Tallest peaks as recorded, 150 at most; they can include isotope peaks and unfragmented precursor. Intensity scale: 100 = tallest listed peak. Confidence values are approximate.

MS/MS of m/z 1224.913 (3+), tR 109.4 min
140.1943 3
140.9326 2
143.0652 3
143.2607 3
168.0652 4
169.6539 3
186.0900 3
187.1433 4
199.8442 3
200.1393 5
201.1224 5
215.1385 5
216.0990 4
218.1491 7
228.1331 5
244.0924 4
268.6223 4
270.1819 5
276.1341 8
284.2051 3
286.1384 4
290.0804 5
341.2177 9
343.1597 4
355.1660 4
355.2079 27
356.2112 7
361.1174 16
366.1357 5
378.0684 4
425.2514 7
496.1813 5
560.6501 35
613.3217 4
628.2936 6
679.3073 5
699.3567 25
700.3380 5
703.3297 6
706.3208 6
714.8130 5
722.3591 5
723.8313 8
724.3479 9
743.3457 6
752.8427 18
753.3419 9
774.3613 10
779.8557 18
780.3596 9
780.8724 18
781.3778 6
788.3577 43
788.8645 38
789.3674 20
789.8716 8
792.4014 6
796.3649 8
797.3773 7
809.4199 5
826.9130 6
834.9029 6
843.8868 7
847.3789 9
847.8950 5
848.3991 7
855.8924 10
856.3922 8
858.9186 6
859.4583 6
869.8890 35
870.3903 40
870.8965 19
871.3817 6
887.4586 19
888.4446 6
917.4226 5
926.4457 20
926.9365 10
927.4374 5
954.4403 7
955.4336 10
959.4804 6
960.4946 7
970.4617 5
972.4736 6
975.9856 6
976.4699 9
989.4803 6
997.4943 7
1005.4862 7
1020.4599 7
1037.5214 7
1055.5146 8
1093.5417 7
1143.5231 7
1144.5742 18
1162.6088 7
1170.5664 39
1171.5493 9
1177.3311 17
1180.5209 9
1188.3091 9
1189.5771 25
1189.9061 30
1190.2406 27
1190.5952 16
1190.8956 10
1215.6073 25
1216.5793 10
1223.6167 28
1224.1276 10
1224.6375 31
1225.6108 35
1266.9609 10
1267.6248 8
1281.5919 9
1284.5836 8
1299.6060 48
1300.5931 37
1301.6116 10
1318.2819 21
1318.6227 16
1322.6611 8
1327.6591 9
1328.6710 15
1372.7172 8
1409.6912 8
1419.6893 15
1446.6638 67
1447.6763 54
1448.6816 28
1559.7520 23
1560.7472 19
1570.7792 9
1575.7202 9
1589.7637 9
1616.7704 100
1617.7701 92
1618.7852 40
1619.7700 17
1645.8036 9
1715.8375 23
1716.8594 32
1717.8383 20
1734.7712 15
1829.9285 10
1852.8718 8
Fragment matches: y2 218.1491, y3 355.2079, y22^2+ 1284.5836, y2-H2O 200.1393, y2-NH3 201.1224, b8-NH3 847.3789, b9-H2O 959.4804, b11-H2O 1216.5793, y3 isotope 356.2112
Proposed peptide: (+42.01)-FQSSAVMALQEAC(+57.02)ESYLVGLFEDTNLC(+57.02)VIHAK
How sure: 0.60
Also possible: something else (0.40)

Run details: Source species: Homo sapiens. Sample conditions: strain: NB4; material: cells; medium: RPMI-1640; method: label-free nanoLC-MS/MS, Q Exactive, Top10 HCD. Protease for the digest: trypsin. MS2 fragmentation method: HCD.